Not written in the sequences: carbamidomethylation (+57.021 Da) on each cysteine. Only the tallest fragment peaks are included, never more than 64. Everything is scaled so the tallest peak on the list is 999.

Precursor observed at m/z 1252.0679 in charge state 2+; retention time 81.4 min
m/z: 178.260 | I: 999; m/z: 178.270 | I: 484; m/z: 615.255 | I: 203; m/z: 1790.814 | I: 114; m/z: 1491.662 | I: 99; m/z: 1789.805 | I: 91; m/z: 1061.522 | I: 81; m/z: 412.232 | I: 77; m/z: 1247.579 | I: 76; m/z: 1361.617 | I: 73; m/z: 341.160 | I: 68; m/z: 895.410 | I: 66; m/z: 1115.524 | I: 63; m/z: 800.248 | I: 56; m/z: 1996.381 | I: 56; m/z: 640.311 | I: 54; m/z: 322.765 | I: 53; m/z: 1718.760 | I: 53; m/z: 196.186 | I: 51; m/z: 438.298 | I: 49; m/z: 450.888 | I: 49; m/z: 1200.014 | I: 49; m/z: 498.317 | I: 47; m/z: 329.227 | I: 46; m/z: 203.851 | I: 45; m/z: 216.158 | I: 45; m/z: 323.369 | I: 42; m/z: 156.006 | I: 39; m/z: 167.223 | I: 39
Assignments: b5 at 615.26 | y15 M+1 at 1790.81 | y15 at 1789.81 | y8 at 1061.52 | y10 at 1247.58 | y11 at 1361.62 | y15++ at 895.41 | y14 at 1718.76
Assignment: [Gln->pyro-Glu]-QYPWGVAEVENGEHCDFTILR
Match confidence: highly likely
Could also be: -
PTMs: cyclisation to pyroglutamate on the N-terminus
Theoretical neutral mass: 2502.1274 Da
Explained intensity: 23%
Bond coverage: 6 of 20
Neutral mass: 2502.121 Da

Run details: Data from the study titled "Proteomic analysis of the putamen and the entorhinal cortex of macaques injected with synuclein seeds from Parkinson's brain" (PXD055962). The sample: organism: Papio (baboon). Proteins were subjected to digestion with trypsin. Instrument = Orbitrap Fusion Lumos; fragmentation = HCD.